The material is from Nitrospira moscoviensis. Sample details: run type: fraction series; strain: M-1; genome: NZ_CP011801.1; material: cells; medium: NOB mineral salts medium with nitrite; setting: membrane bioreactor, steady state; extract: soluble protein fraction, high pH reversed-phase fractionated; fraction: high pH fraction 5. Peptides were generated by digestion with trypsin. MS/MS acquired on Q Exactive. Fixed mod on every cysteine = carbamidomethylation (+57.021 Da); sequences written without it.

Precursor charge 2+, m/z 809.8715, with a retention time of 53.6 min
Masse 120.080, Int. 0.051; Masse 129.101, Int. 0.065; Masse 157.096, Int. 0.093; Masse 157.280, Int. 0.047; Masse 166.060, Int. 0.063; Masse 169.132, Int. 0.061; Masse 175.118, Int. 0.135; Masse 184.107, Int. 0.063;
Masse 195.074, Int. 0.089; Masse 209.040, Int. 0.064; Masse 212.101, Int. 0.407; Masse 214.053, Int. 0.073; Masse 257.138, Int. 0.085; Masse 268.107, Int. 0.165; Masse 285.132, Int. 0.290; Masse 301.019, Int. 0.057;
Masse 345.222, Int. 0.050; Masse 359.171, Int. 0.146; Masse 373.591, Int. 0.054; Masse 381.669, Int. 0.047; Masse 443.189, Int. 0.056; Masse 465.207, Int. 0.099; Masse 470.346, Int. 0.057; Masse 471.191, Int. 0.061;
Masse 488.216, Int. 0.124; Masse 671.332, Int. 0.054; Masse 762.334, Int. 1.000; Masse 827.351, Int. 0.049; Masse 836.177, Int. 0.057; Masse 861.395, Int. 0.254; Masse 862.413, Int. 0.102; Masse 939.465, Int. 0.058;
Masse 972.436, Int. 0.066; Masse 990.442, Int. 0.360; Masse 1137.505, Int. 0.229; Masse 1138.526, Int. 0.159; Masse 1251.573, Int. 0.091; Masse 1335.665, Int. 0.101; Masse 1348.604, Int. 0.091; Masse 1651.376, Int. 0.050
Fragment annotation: 175.118 = y1+, 345.222 = y3+, 762.334 = y6+, 861.395 = y7+, 990.442 = y8+, 1137.505 = y9+, 1348.604 = y11+, 157.096 = b2+, 972.436 = y8-H2O+, 465.207 = b5-NH3+, 129.101 = a2+, 184.107 = int. NP-CO, 212.101 = int. NP, 359.171 = int. PNF, 120.080 = Imm-F
Plausible peptides:
1. VGNPNFEVPCCAVR (confidence 99%)
Chemical formula: C68H107N21O21S2 | Bonds covered: 8 of 13 | Order taken from the database: V1-G2, P4-N5, P9-C11, A12-V13